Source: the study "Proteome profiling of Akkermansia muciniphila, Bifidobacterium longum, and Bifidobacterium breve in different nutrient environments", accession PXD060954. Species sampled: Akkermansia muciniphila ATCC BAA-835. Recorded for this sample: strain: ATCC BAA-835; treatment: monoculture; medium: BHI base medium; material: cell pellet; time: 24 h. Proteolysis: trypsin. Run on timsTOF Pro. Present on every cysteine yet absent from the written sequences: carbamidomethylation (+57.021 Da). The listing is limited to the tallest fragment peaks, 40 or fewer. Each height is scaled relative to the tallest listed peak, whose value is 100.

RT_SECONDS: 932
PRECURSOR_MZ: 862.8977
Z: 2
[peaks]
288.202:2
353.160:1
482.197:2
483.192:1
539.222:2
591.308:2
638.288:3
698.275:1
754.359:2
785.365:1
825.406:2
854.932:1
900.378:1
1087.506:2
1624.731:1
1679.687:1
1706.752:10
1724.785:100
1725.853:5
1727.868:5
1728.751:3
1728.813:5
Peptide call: THNEGVFDAYTSDIR, probable
Mods: none; Mass error: +0.4 ppm; Explained intensity: 78%; Bonds covered: 9 of 14; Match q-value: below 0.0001; Protein: Formate acetyltransferase (Amuc_1543, B2ULH7); Protein's organism: Akkermansia muciniphila
Peak labels: 288.20: y2, 353.16: b3, 482.20: b4, 539.22: b5, 591.31: y5, 638.29: b6, 754.36: y6, 785.37: b7, 825.41: y7, 900.38: b8, 1087.51: y9, 1724.79: precursor